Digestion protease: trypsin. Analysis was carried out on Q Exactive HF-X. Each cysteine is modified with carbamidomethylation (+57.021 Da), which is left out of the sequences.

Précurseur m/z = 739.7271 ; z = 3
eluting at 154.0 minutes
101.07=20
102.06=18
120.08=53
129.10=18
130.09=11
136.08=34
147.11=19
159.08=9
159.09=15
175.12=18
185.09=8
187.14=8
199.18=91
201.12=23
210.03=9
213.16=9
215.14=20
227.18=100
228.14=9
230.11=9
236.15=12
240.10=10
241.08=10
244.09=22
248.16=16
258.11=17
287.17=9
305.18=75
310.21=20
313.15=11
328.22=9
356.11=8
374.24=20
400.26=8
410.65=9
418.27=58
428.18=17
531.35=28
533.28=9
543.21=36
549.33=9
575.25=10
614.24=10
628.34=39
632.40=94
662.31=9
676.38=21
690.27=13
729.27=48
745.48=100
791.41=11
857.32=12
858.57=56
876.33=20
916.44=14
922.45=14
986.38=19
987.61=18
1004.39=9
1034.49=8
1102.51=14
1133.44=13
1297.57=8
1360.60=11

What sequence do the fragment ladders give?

With a charge of 3+, the precursor at m/z 739.7271 amounts to 2216.159 Da as a neutral molecule.

y ions: C-terminus first, starting mass water plus a proton (19.018):
y1 147.11: +128.09 = K
y2 248.16: +101.05 = T
y3 305.18: +57.02 = G
y4 418.27: +113.09 = L/I
y5 531.35: +113.08 = L/I
y6 632.40: +101.05 = T
y7 745.48: +113.08 = L/I
y8 858.57: +113.09 = L/I
y9 987.61: +129.04 = E
From the final y ion to the full peptide (MH+): 1229.56 = unidentified residues

In the b series, reading runs from the N-terminus and begins at a proton (1.007):
b2 227.18: +226.17 = a gap consistent with L/I + L/I
b3 374.24: +147.06 = F
b 916.44: +542.20 = unidentified residues
b 1102.51: +186.07 = a gap that may be W, or A + D, or E + G (this step gives no order)

b 1102.51 plus y 987.61 differs from the neutral mass plus two protons by 128.05 = Q

Combined: <gap 226.17>F<gap 542.20><gap 186.07>QELLTLLGTK. These steps give only the mass of each gap. I and L are not distinguished.

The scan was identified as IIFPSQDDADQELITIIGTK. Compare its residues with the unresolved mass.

Gap 226.17 -> II (226.168)
Gap 542.20 -> PSQDD (542.197)
Gap 186.07 -> AD (186.064)
The peptide's calculated mass is 2216.158 Da.

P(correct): 99%
What each peak is: imm(Q) (101.07), imm(E) (102.06), imm(F) (120.08), y1-H2O (129.10), y1-NH3 (130.09), y1 (147.11), int GT (159.08), int PS (185.09), int IT-CO (187.14), a2 (199.18), y4-NH3++ (201.12), int IT (215.14), b2 (227.18), int QE-CO (230.11), int QE-H2O (240.10), int QD (244.09), y2 (248.16), int QE (258.11), y3-H2O (287.17), y3 (305.18), int LIT-H2O (310.21), int PSQ (313.15), int LIT (328.22), b3 (374.24), y4-H2O (400.26), y4 (418.27), int PSQD (428.18), y5 (531.35), int PSQDD (543.21), y10-H2O++ (549.33), y6 (632.40), y7 (745.48), y8 (858.57), b8 (916.44), y9 (987.61), b10 (1102.51)